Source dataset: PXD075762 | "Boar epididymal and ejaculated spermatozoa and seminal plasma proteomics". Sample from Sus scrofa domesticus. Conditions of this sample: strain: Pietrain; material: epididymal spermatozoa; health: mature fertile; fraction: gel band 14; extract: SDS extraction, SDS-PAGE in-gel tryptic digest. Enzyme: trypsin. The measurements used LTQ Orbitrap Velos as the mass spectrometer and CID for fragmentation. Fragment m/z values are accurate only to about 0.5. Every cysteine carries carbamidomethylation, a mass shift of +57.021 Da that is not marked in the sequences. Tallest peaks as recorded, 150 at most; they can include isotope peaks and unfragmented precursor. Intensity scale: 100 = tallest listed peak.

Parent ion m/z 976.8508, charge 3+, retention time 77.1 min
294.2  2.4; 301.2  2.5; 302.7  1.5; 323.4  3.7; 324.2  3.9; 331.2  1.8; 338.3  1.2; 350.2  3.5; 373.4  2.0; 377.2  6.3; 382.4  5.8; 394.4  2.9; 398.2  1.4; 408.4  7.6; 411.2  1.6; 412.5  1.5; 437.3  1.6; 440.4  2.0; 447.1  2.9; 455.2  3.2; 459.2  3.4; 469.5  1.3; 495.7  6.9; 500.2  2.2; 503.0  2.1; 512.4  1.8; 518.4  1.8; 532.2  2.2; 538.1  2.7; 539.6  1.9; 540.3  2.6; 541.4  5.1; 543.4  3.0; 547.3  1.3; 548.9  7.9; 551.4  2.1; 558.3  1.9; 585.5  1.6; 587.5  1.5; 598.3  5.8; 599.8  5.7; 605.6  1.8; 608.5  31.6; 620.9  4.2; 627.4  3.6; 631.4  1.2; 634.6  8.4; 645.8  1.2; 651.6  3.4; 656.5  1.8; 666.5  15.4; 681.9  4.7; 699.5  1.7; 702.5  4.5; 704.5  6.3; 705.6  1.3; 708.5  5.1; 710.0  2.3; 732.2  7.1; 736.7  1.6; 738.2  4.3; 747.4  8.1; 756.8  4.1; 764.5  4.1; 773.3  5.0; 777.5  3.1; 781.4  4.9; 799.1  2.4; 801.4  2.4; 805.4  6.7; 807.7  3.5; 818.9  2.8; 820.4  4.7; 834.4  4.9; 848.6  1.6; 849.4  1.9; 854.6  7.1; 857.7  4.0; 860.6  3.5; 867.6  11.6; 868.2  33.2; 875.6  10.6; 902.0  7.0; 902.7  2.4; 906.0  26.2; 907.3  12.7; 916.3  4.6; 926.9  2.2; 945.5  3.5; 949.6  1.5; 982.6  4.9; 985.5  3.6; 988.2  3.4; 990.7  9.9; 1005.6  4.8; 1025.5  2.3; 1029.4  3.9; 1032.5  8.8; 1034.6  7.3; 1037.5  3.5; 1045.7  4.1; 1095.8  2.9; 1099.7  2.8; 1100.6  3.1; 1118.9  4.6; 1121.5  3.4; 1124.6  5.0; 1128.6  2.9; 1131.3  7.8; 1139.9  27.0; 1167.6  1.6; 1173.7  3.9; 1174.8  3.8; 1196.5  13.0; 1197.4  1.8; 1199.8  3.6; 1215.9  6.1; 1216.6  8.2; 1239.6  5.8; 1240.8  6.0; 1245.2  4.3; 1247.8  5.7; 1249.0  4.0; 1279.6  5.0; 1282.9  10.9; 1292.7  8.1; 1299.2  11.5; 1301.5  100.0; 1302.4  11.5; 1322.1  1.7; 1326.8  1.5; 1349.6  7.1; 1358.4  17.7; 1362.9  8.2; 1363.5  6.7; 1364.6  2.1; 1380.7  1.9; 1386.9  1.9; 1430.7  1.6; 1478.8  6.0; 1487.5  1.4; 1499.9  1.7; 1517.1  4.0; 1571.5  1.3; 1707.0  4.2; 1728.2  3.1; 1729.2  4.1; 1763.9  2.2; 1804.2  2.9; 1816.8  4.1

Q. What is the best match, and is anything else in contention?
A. TIIPLISQCTPKVDFPQDQLSTLTGR
Assignment confidence: secure

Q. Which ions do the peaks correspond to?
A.
608.5  y11++
634.6  y6 or b6-NH3
651.6  b6
747.4  y7
868.2  y23+++
875.6  y8
990.7  y9
1032.5  y18++
1139.9  y20++
1196.5  y21++
1215.9  y11
1301.5  y23++
1362.9  y12

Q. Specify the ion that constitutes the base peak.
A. For m/z 1301.5, the assignment is y23++: the last 23 residues (PLISQCTPKVDFPQDQLSTLTGR), charge 2+.

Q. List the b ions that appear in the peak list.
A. b6.

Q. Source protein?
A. Malate dehydrogenase, mitochondrial (MDH2, P00346), residues 204 to 229; it is shared, with other genes numbering 10.

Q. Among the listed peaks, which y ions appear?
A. y7, y8, y9, y11, y12, y18, y20, y21 and y23.